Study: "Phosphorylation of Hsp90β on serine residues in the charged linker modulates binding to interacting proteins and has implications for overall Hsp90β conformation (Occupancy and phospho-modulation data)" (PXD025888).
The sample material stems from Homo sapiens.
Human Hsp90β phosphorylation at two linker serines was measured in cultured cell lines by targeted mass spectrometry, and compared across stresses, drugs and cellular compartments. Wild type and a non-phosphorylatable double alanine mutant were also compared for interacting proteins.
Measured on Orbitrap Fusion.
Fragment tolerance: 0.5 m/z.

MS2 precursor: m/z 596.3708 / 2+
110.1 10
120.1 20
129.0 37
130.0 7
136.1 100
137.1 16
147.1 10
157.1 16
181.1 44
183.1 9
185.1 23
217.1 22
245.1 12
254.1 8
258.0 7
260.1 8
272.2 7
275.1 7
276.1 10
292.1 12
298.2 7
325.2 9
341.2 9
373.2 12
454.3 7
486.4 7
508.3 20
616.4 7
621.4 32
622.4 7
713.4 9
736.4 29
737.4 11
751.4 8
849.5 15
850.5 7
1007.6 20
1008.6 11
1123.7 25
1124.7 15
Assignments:
y2	298.2
y4	508.3
y5	621.4
y6	736.4
y7	849.5
b3	272.2
b3-18	254.1
b4-18	325.2
a2	157.1
y1 or b2	185.1
y9 or b10	1007.6
y5 M+1	622.4
y6 M+1	737.4
y7 M+1	850.5
Shortlist:
- LASALDLPLLR(+10.01): very high
Modified residues: a heavy SILAC label on R11 | Formula: C48[13C]6H96N10[15N]4O15 | Calculated mass: 1190.7262 Da | Precursor error: +0.7 ppm | Source protein: WASH complex subunit 5 (WASHC5, Q12768) | Residues: 589-599 | Residues the ladder does not order: L1-S3, P8-L9, L10-R11